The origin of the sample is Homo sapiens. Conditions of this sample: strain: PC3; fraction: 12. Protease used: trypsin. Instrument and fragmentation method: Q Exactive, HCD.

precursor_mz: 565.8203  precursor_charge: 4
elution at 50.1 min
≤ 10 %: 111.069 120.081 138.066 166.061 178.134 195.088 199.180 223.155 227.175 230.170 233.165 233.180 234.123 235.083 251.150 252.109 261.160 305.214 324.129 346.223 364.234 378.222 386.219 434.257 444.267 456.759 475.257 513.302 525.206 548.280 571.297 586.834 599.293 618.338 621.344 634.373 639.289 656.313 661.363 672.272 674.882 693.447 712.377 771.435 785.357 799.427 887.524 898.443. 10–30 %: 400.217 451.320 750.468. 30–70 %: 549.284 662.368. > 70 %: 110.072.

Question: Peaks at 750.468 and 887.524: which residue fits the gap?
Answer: Measured gap 137.056 versus residue mass 137.059: a match to histidine (H).

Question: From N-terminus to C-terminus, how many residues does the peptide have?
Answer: Number of residues: 14.

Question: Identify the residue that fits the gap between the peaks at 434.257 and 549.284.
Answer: It works out to 115.027, which fits aspartate (D) (residue mass 115.027).

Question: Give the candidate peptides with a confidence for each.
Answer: {"(tmtpro)-EDLHILFSNHGEIK(tmtpro)": "very strong, 99%"}

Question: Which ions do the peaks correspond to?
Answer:
110.072 → imm. H
549.284 → b2
662.368 → b3
400.217 → b4(2+)
451.320 → y1
750.468 → y4
251.150 → LH internal
456.759 → b5(2+)
223.155 → LH-28 internal
799.427 → b4
634.373 → a3
693.447 → y3
120.081 → imm. F
513.302 → b6(2+)
434.257 → b1
444.267 → y5(2+)
364.234 → LHI internal
305.214 → intact tag
195.088 → HG internal
199.180 → IL-28 internal
233.165 → LF-28 internal
227.175 → IL internal
771.435 → a4
324.129 → HGE internal
252.109 → NH internal
674.882 → y9(2+)
261.160 → LF internal
621.344 → b8-18(2+)
586.834 → b7(2+)
618.338 → y8(2+)
887.524 → y5

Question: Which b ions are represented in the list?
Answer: b1, b2, b3, b4, b5, b6 and b7.

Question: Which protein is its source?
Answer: Lupus La protein (SSB, P05455), residues 247 to 260.